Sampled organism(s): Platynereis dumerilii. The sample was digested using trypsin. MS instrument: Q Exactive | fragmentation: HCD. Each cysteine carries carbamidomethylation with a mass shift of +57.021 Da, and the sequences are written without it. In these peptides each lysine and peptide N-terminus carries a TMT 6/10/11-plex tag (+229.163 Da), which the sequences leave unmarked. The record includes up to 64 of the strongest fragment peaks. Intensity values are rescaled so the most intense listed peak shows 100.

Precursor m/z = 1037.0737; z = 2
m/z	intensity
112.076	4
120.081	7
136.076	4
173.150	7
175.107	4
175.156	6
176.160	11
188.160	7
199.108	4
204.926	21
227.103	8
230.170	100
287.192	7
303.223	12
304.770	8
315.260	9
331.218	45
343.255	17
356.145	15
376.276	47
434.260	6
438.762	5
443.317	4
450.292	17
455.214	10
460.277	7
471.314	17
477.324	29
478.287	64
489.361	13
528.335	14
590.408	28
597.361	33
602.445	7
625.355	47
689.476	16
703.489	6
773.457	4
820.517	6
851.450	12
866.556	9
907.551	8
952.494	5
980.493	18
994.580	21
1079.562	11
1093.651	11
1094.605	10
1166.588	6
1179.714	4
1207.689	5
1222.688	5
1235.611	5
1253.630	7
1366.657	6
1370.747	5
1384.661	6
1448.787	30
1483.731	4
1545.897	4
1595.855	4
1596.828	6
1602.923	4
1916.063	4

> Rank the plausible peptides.
1) TFFPEEVSSMVLTK (prob. 99%)

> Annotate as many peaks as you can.
ion	m/z
y1	376.276
y2	477.324
y3	590.408
y4	689.476
y5	820.517
y6	907.551
y7	994.580
y8	1093.651
y9	1222.688
y11	1448.787
y12	1595.855
b1	331.218
b2	478.287
b3	625.355
b5	851.450
b6	980.493
b7	1079.562
b8	1166.588
b9	1253.630
b10	1384.661
b11	1483.731
b12	1596.828
b2-H2O	460.277
b9-H2O	1235.611
b10-H2O	1366.657
a1	303.223
a2	450.292
a3	597.361
a6	952.494
internal-PE-CO	199.108
internal-PE	227.103
internal-PEE	356.145
internal-PEEV	455.214
immonium F	120.081
whole tag	230.170

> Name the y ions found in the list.
y1, y2, y3, y4, y5, y6, y7, y8, y9, y11 and y12.

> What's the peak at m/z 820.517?
The identity of the m/z 820.517 peak is y5: the last 5 residues (MVLTK), charge 1+.